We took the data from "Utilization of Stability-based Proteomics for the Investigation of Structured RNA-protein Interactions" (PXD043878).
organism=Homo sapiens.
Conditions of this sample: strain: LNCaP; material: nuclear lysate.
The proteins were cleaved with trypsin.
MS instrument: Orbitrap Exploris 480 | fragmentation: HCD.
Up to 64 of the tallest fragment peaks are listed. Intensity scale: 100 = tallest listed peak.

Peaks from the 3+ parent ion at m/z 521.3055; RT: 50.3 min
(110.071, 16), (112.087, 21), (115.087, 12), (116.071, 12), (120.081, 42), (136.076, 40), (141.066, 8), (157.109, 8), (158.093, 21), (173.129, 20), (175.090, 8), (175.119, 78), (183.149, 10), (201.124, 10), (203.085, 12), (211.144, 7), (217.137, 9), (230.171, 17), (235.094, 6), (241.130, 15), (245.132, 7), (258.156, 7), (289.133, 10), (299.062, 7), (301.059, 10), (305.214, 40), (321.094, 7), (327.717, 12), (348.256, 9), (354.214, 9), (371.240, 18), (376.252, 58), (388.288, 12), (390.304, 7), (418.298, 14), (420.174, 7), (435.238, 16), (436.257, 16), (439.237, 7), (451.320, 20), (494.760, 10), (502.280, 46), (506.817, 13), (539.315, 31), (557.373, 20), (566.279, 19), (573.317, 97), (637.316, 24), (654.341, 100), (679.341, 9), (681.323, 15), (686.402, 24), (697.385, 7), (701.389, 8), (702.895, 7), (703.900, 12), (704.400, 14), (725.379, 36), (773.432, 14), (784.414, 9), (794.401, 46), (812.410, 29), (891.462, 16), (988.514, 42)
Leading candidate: [+304.2071]-LRPPIMIMMR
ID confidence: secure, 99%
PTMs: a TMTpro tag on the N-terminus | Elemental formula: C63[13C]7H125N17[15N]2O14S3 | Backbone bonds with an ion: 7 of 9 | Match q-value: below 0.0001 | Measured neutral mass: 1560.895 Da
Ions assigned:
| m/z | ion |
|---|---|
| 175.12 | y1 |
| 681.32 | y5 |
| 794.40 | y6 |
| 891.46 | y7 |
| 988.51 | y8 |
| 494.76 | y8²⁺ |
| 418.30 | b1 |
| 506.82 | b6²⁺ |
| 157.11 | y1-H2O |
| 158.09 | y1-NH3 |
| 289.13 | y2-NH3 |
| 420.17 | y3-NH3 |
| 557.37 | b2-NH3 |
| 327.72 | b3-NH3²⁺ |
| 390.30 | a1 |
| 439.24 | internal-PPIM |
| 112.09 | Imm-R-NH3 |
| 305.21 | tag ion |